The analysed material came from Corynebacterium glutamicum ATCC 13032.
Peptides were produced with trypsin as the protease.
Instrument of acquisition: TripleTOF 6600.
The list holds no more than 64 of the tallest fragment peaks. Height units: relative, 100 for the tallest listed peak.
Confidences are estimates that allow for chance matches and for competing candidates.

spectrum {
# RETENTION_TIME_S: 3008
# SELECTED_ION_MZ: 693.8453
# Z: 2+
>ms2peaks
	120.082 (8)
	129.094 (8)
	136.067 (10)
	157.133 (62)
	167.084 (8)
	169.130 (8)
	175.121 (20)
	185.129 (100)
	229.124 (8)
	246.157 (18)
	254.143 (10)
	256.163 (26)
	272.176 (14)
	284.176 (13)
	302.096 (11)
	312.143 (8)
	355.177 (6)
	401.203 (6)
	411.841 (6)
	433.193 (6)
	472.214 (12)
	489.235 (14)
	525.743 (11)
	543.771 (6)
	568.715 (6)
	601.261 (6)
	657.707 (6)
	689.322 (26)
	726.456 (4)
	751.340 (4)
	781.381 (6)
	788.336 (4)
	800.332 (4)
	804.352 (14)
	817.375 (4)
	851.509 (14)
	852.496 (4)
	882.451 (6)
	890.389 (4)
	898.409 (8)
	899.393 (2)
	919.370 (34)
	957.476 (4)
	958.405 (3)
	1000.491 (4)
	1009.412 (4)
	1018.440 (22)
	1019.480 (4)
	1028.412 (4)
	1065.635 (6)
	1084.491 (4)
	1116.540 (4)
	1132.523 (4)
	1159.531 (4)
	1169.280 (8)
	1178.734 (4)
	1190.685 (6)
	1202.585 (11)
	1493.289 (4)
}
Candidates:
  AIALVDDAENEAR, very strong
Modifications: none | Theoretical neutral mass: 1385.6787 Da | Organism: Corynebacterium glutamicum
Annotation: y(1) at 175.121, y(2) at 246.157, y(4) at 489.235, y(6) at 689.322, y(7) at 804.352, y(8) at 919.370, y(9) at 1018.440, y(11) at 1202.585, b(2) at 185.129, b(3) at 256.163, y(4)-17 at 472.214, y(5)-17 at 601.261, a(2) at 157.133